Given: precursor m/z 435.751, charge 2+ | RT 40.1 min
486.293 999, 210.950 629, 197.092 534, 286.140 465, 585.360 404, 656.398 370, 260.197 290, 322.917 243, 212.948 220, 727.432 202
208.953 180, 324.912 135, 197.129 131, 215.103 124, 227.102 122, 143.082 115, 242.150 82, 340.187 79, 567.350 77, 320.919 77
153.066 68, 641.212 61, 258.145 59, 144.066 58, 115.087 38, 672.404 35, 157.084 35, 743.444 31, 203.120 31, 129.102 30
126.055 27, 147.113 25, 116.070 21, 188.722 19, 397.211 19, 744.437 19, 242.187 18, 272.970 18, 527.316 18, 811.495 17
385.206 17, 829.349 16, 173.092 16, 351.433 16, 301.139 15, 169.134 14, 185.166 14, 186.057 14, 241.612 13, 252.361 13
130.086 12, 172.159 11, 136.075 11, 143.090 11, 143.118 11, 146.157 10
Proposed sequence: (ac)-TAAVPELK
Probability: 0.99
Elemental formula: C39H67N9O13
Theoretical neutral mass: 869.4858 Da
Share of listed intensity explained: 68%
Bonds covered: 6 of 7
Organism: Homo sapiens
Order not shown by the fragments: P5-E6
Peak assignments:
* 115.087 = int(AA-CO)
* 116.070 = a1
* 129.102 = y1-H2O
* 130.086 = y1-NH3
* 143.082 = int(AA)
* 144.066 = b1
* 147.113 = y1
* 169.134 = int(VP-CO)
* 197.092 = b2-H2O
* 197.129 = int(VP)
* 215.103 = b2
* 227.102 = int(PE)
* 242.150 = int(AAV)
* 242.187 = y2-H2O
* 258.145 = a3
* 260.197 = y2
* 286.140 = b3
* 340.187 = int(PEL)
* 385.206 = b4
* 397.211 = int(AVPE)
* 486.293 = y4
* 567.350 = y5-H2O
* 585.360 = y5
* 656.398 = y6
* 727.432 = y7

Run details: This one is from Homo sapiens. Fragmentation method: HCD.